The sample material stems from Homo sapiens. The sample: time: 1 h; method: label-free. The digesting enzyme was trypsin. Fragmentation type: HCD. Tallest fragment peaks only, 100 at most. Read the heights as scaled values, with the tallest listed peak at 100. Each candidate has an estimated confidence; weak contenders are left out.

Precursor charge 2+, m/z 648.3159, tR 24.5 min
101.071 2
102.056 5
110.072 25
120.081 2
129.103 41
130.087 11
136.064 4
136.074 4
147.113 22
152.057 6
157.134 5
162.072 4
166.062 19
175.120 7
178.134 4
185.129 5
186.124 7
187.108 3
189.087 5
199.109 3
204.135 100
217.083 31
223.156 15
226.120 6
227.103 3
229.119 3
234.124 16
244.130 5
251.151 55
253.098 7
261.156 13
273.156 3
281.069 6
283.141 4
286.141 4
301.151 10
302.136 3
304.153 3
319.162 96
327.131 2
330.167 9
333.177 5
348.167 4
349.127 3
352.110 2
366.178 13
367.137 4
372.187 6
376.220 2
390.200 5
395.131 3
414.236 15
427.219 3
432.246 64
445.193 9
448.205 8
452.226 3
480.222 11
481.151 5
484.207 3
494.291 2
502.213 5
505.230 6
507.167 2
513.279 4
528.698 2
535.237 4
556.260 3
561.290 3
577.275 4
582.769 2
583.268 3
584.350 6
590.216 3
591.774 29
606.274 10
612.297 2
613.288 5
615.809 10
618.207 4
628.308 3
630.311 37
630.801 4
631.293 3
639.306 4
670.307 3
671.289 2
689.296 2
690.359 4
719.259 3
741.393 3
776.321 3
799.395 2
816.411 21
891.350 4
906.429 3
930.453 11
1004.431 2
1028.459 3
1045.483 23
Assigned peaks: 147.113 y1+ +K, 261.156 y2+ +N, 390.200 y3+ +E, 505.230 y4+ +D, 606.274 y5+ +T, 816.411 y7+ +PL, 930.453 y8+ +N, 1045.483 y9+ +D, 591.774 y10++ +H, 251.151 b2+ +LH, 366.178 b3+ +D, 480.222 b4+ +N, 577.275 b5+ +P, 690.359 b6+ +L, 906.429 b8+ +TD, 129.103 y1-H2O+, 130.087 y1-NH3+, 244.130 y2-NH3+, 372.187 y3-H2O+, 1028.459 y9-NH3+, 582.769 y10-H2O++, 348.167 b3-H2O+, 223.156 a2+, 452.226 a4+, 639.306 p-H2O++, 327.131 int(DNP), 330.167 int(LTD), 367.137 int(HDN), 427.219 int(PLTD), 556.260 int(PLTDE), 670.307 int(PLTDEN), 102.056 immonium E, 110.072 immonium H, 583.268 y10-H2O++ M+1
Sequence: LHDNPLTDENK
Confidence in the match: 99%
Alternative assignments: none in contention
Formula: C54H86N16O21
Calculated monoisotopic mass: 1294.6153 Da
Share of listed intensity explained: 38%
Protein match: N-alpha-acetyltransferase 15, NatA auxiliary subunit (NAA15, Q9BXJ9)
Position in protein: 568-578
Organism: Homo sapiens
Measured neutral mass: 1294.617 Da
Order taken from the database: none